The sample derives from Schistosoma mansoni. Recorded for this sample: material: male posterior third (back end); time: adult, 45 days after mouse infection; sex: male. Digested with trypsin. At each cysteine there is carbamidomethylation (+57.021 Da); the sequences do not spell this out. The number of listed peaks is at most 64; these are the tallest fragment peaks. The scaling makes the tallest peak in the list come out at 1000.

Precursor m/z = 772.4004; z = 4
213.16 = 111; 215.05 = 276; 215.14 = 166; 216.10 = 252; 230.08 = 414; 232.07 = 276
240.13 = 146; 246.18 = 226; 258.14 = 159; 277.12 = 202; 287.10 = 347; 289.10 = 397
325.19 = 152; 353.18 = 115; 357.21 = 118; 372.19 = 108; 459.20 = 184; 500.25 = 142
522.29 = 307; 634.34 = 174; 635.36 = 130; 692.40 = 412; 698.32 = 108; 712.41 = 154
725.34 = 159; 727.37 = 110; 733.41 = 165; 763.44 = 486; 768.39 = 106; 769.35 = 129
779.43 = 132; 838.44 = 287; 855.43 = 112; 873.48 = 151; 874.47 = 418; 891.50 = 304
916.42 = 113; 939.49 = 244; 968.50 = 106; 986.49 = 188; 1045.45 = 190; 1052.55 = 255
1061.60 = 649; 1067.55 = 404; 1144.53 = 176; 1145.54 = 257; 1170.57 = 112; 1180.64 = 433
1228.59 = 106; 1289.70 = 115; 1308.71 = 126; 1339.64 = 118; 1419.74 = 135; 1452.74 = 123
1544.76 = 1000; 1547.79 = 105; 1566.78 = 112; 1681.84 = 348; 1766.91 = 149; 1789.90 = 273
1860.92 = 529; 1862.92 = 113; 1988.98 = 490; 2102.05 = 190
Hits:
  ACGATIVNRPEEIKEEDIGIQAGLFEVK (probable)
Mass error: -0.9 ppm
Explained intensity: 28%
Protein match: T-complex protein 1 subunit gamma (A0A3Q0KEY1)
Protein positions: 330-357
Organism: Schistosoma mansoni
Identified fragments: y_2 at 246.18, y_4 at 522.29, y_6 at 692.40, y_7 at 763.44, y_8 at 891.50, y_10 at 1061.60, y_12 at 1289.70, y_14 at 1547.79, b_2 at 232.07, b_3 at 289.10, y_3-H2O at 357.21, y_8-H2O at 873.48, y_8-NH3 at 874.47, y_26-NH3++ at 1419.74